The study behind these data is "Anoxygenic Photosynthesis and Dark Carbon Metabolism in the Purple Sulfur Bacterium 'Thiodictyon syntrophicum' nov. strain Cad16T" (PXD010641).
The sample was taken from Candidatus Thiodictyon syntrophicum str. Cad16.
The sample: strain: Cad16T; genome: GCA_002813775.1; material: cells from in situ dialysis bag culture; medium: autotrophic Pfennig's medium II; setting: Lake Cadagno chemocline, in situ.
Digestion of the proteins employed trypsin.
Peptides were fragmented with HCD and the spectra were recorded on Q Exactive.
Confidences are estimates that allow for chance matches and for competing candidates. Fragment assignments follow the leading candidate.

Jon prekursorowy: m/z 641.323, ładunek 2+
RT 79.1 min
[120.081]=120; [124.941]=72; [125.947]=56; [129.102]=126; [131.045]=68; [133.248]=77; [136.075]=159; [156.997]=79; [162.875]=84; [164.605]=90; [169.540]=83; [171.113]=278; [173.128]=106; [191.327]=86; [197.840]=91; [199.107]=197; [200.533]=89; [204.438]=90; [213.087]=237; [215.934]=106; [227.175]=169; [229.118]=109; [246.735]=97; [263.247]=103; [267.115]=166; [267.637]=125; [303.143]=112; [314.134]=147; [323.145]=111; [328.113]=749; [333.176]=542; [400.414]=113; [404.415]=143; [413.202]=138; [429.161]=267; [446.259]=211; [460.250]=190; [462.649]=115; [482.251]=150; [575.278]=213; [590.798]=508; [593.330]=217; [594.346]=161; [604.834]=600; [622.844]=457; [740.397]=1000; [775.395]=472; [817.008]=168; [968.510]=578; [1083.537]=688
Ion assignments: 120.08 is imm(F), 129.10 is y1-H2O, 171.11 is a2, 199.11 is b2, 213.09 is int(PD), 229.12 is int(DI), 314.13 is b3, 328.11 is int(PDD), 333.18 is y3, 429.16 is b4, 446.26 is y4, 590.80 is y10(2+), 593.33 is y5, 740.40 is y6, 968.51 is y8, 1083.54 is y9
Top candidate: TPDDIFFLGEK (0.99)
PTMs: none | Molecular formula: C60H88N12O19 | Explained intensity: 54% | Precursor neutral mass: 1280.631 Da | Residues whose order the peaks leave open: G9-K11